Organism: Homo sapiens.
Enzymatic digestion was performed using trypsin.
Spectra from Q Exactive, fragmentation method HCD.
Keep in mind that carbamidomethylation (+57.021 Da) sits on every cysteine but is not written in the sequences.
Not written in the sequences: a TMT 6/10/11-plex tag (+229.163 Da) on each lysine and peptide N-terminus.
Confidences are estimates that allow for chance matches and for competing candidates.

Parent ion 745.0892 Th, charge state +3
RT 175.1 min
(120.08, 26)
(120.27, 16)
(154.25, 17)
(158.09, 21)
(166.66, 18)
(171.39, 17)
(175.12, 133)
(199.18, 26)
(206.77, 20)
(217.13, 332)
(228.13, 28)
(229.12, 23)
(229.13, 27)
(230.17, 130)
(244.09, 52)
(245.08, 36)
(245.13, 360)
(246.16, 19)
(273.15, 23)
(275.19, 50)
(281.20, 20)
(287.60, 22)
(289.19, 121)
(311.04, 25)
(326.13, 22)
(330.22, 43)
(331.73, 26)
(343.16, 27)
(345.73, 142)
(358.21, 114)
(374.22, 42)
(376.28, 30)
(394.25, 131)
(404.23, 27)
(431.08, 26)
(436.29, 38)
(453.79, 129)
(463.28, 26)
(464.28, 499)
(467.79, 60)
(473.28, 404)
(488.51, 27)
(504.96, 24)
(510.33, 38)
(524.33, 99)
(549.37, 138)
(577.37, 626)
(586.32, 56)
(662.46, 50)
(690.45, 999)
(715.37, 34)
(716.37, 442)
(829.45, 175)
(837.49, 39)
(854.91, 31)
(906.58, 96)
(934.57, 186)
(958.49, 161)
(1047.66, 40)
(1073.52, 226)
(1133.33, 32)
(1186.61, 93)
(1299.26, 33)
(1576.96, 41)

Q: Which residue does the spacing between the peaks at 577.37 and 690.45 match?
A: For a gap of 113.08, the match is leucine or isoleucine (L/I), with residue mass 113.08.

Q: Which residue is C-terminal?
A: Arginine (R).

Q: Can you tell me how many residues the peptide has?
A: It has 18 residues.

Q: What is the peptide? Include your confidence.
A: {"PHIIPFILDEIGADVQAR": 0.99}

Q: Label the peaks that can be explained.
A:
- b4+, 690.45
- b3+, 577.37
- b2+, 464.28
- y7+, 716.37
- y4+, 473.28
- internal PF, 245.13
- internal PF-CO, 217.13
- y10+, 1073.52
- b6+, 934.57
- y8+, 829.45
- y9+, 958.49
- b4++, 345.73
- a3+, 549.37
- y1+, 175.12
- b5++, 394.25
- intact tag, 230.17
- b3++, 289.19
- internal IPF, 358.21
- b7++, 524.33
- a6+, 906.58
- y11+, 1186.61
- b6++, 467.79
- internal PFILD, 586.32
- internal GAD, 244.09
- a4+, 662.46
- y3+, 374.22
- b7+, 1047.66
- a2+, 436.29
- internal DE, 245.08
- y13-NH3++, 715.37
- internal VQ, 228.13
- y2-NH3+, 229.13
- internal DVQ, 343.16
- imm(F), 120.08
- internal LD, 229.12
- y1-NH3+, 158.09
- y2+, 246.16

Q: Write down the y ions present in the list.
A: y1, y2, y3, y4, y7, y8, y9, y10 and y11.